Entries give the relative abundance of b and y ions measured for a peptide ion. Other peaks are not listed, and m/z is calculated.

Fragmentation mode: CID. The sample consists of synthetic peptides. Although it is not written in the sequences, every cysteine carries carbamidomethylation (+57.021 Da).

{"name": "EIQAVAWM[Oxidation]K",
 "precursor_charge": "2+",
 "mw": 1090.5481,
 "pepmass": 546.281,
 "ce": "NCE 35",
 "data": [[243.134, 42, "b2"], [276.136, 9, "y4++"], [294.148, 103, "y2"], [361.189, 3, "y6++"], [371.193, 65, "b3"], [425.218, 305, "y7++"], [442.230, 94, "b4"], [480.228, 288, "y3"], [541.298, 6, "b5"], [551.265, 999, "y4"], [612.335, 116, "b6"], [650.333, 228, "y5"], [721.370, 252, "y6"], [798.414, 24, "b7"], [849.429, 232, "y7"], [945.450, 44, "b8"], [962.513, 28, "y8"]]}

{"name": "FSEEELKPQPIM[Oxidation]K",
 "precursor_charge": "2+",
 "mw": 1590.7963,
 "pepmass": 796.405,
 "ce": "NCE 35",
 "data": [[235.108, 8, "b2"], [294.148, 81, "y2"], [364.150, 17, "b3"], [365.202, 5, "y6++"], [407.232, 13, "y3"], [429.249, 8, "y7++"], [432.211, 4, "b7++"], [480.737, 1, "b8++"], [493.193, 48, "b4"], [504.285, 325, "y4"], [544.767, 3, "b9++"], [550.313, 18, "y9++"], [593.293, 11, "b10++"], [614.834, 151, "y10++"], [622.235, 109, "b5"], [632.344, 11, "y5"], [649.835, 15, "b11++"], [679.355, 65, "y11++"], [722.871, 58, "y12++"], [723.353, 56, "b12++"], [729.396, 999, "y6"], [735.320, 242, "b6"], [857.491, 390, "y7"], [863.415, 102, "b7"], [960.467, 30, "b8"], [970.575, 233, "y8"], [1088.526, 304, "b9"], [1099.618, 104, "y9"], [1185.579, 10, "b10"], [1228.661, 43, "y10"], [1298.663, 170, "b11"], [1357.703, 16, "y11"], [1444.735, 3, "y12"], [1445.698, 44, "b12"]]}

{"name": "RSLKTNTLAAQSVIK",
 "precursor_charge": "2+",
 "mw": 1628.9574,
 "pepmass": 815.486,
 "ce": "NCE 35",
 "data": [[244.140, 30, "b2"], [260.197, 235, "y2"], [357.224, 196, "b3"], [359.265, 107, "y3"], [401.233, 37, "b7++"], [446.297, 357, "y4"], [457.775, 83, "b8++"], [485.319, 339, "b4"], [493.293, 168, "b9++"], [522.806, 17, "y10++"], [528.812, 214, "b10++"], [573.330, 151, "y11++"], [574.356, 335, "y5"], [586.367, 274, "b5"], [592.841, 421, "b11++"], [636.357, 447, "b12++"], [637.377, 134, "y12++"], [645.393, 620, "y6"], [685.891, 697, "b13++"], [693.919, 75, "y13++"], [700.410, 366, "b6"], [716.430, 455, "y7"], [737.435, 297, "y14++"], [742.433, 999, "b14++"], [801.458, 184, "b7"], [829.514, 156, "y8"], [914.542, 754, "b8"], [930.562, 120, "y9"], [985.579, 950, "b9"], [1044.605, 111, "y10"], [1056.616, 689, "b10"], [1145.652, 246, "y11"], [1184.675, 682, "b11"], [1271.707, 185, "b12"], [1273.747, 143, "y12"], [1370.775, 826, "b13"], [1386.832, 36, "y13"], [1473.864, 71, "y14"], [1483.859, 234, "b14"]]}

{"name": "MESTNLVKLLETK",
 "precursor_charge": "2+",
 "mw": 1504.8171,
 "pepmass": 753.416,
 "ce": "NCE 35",
 "data": [[248.160, 204, "y2"], [261.090, 60, "b2"], [348.122, 35, "b3"], [366.237, 6, "y6++"], [377.203, 80, "y3"], [449.170, 32, "b4"], [452.234, 22, "b8++"], [472.313, 55, "y8++"], [490.287, 145, "y4"], [529.334, 55, "y9++"], [563.213, 29, "b5"], [565.318, 23, "b10++"], [603.371, 270, "y5"], [623.374, 999, "y11++"], [629.839, 31, "b11++"], [676.297, 121, "b6"], [680.363, 36, "b12++"], [687.896, 145, "y12++"], [731.466, 613, "y6"], [775.365, 153, "b7"], [830.535, 405, "y7"], [903.460, 83, "b8"], [943.619, 189, "y8"], [1016.544, 173, "b9"], [1057.662, 193, "y9"], [1129.629, 197, "b10"], [1158.709, 73, "y10"], [1245.741, 263, "y11"], [1258.671, 337, "b11"], [1359.719, 72, "b12"], [1374.784, 33, "y12"]]}

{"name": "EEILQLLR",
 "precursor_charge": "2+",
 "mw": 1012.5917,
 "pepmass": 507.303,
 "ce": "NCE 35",
 "data": [[175.119, 224, "y1"], [259.092, 73, "b2"], [265.176, 2, "y4++"], [288.203, 538, "y2"], [321.719, 48, "y5++"], [372.177, 69, "b3"], [378.261, 165, "y6++"], [401.287, 999, "y3"], [442.782, 5, "y7++"], [485.261, 46, "b4"], [529.346, 757, "y4"], [613.319, 26, "b5"], [642.430, 389, "y5"], [726.403, 41, "b6"], [755.514, 171, "y6"], [839.487, 98, "b7"], [884.556, 1, "y7"]]}

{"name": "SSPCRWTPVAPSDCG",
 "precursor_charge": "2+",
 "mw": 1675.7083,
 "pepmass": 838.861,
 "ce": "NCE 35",
 "data": [[236.070, 3, "y2"], [272.124, 2, "b3"], [351.097, 19, "y3"], [432.155, 12, "b4"], [438.129, 10, "y4"], [438.195, 10, "b7++"], [486.721, 1, "b8++"], [535.182, 573, "y5"], [536.256, 147, "b9++"], [588.256, 30, "b5"], [606.219, 316, "y6"], [620.301, 8, "b11++"], [623.288, 4, "y11++"], [703.303, 6, "y12++"], [705.287, 8, "y7"], [721.330, 57, "b13++"], [751.829, 999, "y13++"], [774.335, 69, "b6"], [795.345, 40, "y14++"], [801.345, 102, "b14++"], [802.340, 473, "y8"], [875.383, 372, "b7"], [903.388, 53, "y9"], [972.436, 6, "b8"], [1071.504, 323, "b9"], [1089.467, 18, "y10"], [1142.541, 610, "b10"], [1239.594, 6, "b11"], [1245.568, 9, "y11"], [1326.626, 9, "b12"], [1405.599, 6, "y12"], [1441.653, 24, "b13"], [1502.651, 7, "y13"]]}

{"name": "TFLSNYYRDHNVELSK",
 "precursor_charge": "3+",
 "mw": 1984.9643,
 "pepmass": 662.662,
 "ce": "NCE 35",
 "data": [[234.145, 5, "y2"], [249.123, 59, "b2"], [288.174, 1, "y5++"], [345.195, 2, "y6++"], [347.229, 12, "y3"], [362.207, 11, "b3"], [413.725, 12, "y7++"], [449.239, 4, "b4"], [471.238, 3, "y8++"], [476.271, 8, "y4"], [523.259, 3, "b8++"], [549.289, 19, "y9++"], [563.282, 6, "b5"], [575.340, 14, "y5"], [580.772, 8, "b9++"], [630.820, 60, "y10++"], [649.302, 21, "b10++"], [689.383, 23, "y6"], [706.323, 15, "b11++"], [712.352, 30, "y11++"], [726.346, 5, "b6"], [755.857, 16, "b12++"], [769.373, 82, "y12++"], [812.889, 441, "y13++"], [820.379, 50, "b13++"], [826.442, 23, "y7"], [869.431, 999, "y14++"], [876.921, 20, "b14++"], [889.409, 2, "b7"], [920.437, 32, "b15++"], [941.469, 7, "y8"], [942.966, 43, "y15++"], [1045.510, 2, "b8"], [1097.570, 2, "y9"], [1160.537, 8, "b9"], [1260.633, 1, "y10"], [1297.596, 1, "b10"], [1411.639, 1, "b11"], [1423.696, 1, "y11"]]}

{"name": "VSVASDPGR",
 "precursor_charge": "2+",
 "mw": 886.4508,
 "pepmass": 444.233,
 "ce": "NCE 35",
 "data": [[175.119, 13, "y1"], [187.108, 190, "b2"], [222.614, 1, "y4++"], [232.140, 10, "y2"], [266.130, 3, "y5++"], [286.176, 125, "b3"], [329.193, 854, "y3"], [351.182, 464, "y7++"], [357.213, 349, "b4"], [394.698, 81, "y8++"], [444.220, 1, "y4"], [531.252, 859, "y5"], [559.272, 227, "b6"], [602.289, 999, "y6"], [656.325, 2, "b7"], [701.358, 620, "y7"], [713.346, 8, "b8"], [788.390, 109, "y8"]]}